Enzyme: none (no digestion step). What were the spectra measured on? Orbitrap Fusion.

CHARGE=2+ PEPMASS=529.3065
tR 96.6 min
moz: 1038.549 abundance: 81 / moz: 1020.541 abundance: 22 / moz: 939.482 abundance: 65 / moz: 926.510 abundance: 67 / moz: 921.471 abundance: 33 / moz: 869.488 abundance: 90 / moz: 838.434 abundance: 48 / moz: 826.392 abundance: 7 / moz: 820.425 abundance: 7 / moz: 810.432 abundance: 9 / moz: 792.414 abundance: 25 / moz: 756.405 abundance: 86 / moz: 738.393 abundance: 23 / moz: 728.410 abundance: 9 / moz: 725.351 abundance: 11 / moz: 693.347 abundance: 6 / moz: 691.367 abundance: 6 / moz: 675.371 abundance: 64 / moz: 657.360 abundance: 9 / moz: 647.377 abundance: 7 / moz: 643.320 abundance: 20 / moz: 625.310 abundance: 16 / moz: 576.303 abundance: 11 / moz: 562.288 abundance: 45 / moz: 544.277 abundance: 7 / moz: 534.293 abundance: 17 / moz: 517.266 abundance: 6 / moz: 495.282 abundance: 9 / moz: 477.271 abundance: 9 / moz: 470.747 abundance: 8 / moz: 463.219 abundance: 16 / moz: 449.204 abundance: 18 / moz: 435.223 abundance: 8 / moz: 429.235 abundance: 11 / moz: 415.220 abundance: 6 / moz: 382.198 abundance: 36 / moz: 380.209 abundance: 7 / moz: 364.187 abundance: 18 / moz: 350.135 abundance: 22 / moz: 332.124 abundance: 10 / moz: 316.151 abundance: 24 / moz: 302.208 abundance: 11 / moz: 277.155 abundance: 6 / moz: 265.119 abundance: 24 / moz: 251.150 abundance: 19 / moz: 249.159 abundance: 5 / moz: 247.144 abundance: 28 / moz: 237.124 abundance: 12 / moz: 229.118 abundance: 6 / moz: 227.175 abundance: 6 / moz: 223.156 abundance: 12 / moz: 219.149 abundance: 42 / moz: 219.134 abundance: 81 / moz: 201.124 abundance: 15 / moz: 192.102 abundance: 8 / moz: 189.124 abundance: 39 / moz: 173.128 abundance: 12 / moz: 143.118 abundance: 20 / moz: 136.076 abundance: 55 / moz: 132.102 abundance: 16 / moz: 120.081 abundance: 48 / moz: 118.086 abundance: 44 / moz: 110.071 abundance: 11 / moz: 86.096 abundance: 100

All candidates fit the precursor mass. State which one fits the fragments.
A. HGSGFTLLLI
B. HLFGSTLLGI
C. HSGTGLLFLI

Candidate B.

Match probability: 99%
Identified fragments: 86.10: immonium L/I, 869.49: b8+, 756.41: b7+, 926.51: b9+, 120.08: immonium F, 189.12: y2+, 738.39: b7-H2O+, 643.32: b6+, 251.15: b2+, 132.10: y1+, 625.31: b6-H2O+, 223.16: a2+, 110.07: immonium H, 302.21: y3+, 728.41: a7+, 380.21: b3-H2O+
Another precursor seems to contribute: VFSDIIYTV/2 at m/z 528.79, with 118.09: y1+, 219.13: y2+, 247.14: b2+, 382.20: y3+, 449.20: b4+, 495.28: y4+, 562.29: b5+, 675.37: b6+, 838.43: b7+, 939.48: b8+